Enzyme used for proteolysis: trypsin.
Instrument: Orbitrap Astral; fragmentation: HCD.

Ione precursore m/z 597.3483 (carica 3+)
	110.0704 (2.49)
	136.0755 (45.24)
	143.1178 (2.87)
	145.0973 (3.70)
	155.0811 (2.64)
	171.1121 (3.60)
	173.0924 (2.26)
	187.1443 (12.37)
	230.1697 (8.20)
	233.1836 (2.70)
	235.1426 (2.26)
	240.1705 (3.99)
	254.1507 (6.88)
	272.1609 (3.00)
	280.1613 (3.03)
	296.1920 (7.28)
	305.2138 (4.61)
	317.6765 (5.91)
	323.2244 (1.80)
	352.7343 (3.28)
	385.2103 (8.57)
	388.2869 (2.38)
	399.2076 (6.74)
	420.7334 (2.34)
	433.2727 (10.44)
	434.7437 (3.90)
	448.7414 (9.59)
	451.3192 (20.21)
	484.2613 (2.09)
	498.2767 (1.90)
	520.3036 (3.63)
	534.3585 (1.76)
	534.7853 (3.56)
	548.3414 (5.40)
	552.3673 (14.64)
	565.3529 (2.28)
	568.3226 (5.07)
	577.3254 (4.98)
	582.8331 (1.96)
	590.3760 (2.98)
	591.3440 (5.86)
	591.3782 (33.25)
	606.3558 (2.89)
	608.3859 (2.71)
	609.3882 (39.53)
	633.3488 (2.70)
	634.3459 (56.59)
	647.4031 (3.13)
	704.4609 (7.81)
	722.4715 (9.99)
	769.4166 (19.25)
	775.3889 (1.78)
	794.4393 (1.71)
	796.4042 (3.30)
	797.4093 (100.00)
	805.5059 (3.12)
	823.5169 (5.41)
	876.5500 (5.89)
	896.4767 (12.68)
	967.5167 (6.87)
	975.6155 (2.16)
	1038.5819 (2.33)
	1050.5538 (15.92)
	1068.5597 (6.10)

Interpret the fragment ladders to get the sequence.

The 3+ precursor at m/z 597.3483 corresponds to a neutral mass of 1789.023 Da.

For the y series, read from the C-terminus and start from water plus a proton (19.018):
y1 451.3192: +432.3014 = K(+304.21)
y2 552.3673: +101.0481 = T
y3 609.3882: +57.0209 = G
y4 722.4715: +113.0833 = L/I
y5 823.5169: +101.0454 = T
How far from the last y ion to MH+? 966.51 = a stretch that the mass alone does not identify

b ions in order from the N-terminus, measured from a proton (1.007):
b1 433.2727: +432.2654 = Q with the terminal +304.21
b2 520.3036: +87.0309 = S
b3 577.3254: +57.0218 = G
b4 634.3459: +57.0205 = G
b5 797.4093: +163.0634 = Y
b6 896.4767: +99.0674 = V
b7 967.5167: +71.0400 = A
b8 1068.5597: +101.0430 = T

The spectrum is assigned to (tmtpro)-QSGGYVATIGTK(tmtpro), calculated mass 1789.023 Da. Note that the steps do not separate L from I.

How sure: 0.99
Identified fragments:
- Y immonium, 136.08
- internal VA-CO, 143.12
- internal AT-CO, 145.10
- internal AT-H2O, 155.08
- internal VA, 171.11
- internal AT, 173.09
- internal VAT-H2O, 254.15
- internal VAT, 272.16
- y3-H2O(2+), 296.19
- tag ion, 305.21
- y4-H2O(2+), 352.73
- b1, 433.27
- y1, 451.32
- b2, 520.30
- y2-H2O, 534.36
- y2, 552.37
- b3, 577.33
- precursor-H2O(3+), 591.34
- y3-H2O, 591.38
- a4, 606.36
- y3, 609.39
- b4, 634.35
- y4-H2O, 704.46
- y4, 722.47
- a5, 769.42
- b5, 797.41
- y5-H2O, 805.51
- y5, 823.52
- y6-H2O, 876.55
- b6, 896.48
- b7, 967.52
- y7-H2O, 975.62
- b8-H2O, 1050.55
- b8, 1068.56